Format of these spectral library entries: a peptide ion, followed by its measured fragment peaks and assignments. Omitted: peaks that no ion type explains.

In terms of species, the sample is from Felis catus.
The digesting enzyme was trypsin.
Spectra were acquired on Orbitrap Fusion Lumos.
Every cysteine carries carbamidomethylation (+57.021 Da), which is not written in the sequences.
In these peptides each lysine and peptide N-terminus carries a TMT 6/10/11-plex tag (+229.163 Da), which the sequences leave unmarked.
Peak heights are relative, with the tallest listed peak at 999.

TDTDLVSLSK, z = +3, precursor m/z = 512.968
173.128 128 internal-SL-CO
201.123 43 internal-SL
230.169 125 intact tag
323.209 21 y4-H2O^2+
376.275 269 y1
446.243 50 b2
463.306 752 y2
547.291 37 b3
576.390 182 y3
645.411 52 y4-H2O
662.317 999 b4
663.422 514 y4
747.407 48 a5
762.488 32 y5
775.400 735 b5
846.473 27 a6
874.468 113 b6
943.489 194 b7-H2O
961.500 80 b7
Confidence in the match: 0.99

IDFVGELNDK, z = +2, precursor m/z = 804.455
120.081 40 immonium F
230.170 999 intact tag
315.259 233 a1
343.253 247 b1
376.275 675 y1
458.280 822 b2
491.302 103 y2
577.353 119 a3
605.347 464 b3
676.420 112 a4
704.416 264 b4
718.429 187 y4
761.440 78 b5
795.453 57 precursor-H2O^2+
795.946 135 precursor-NH3^2+
847.472 41 y5
862.489 46 a6
890.478 283 b6
904.491 373 y6
1003.558 255 b7
1117.606 58 b8
1150.623 295 y8
1232.630 308 b9
1265.653 226 y9
Confidence in the match: 0.99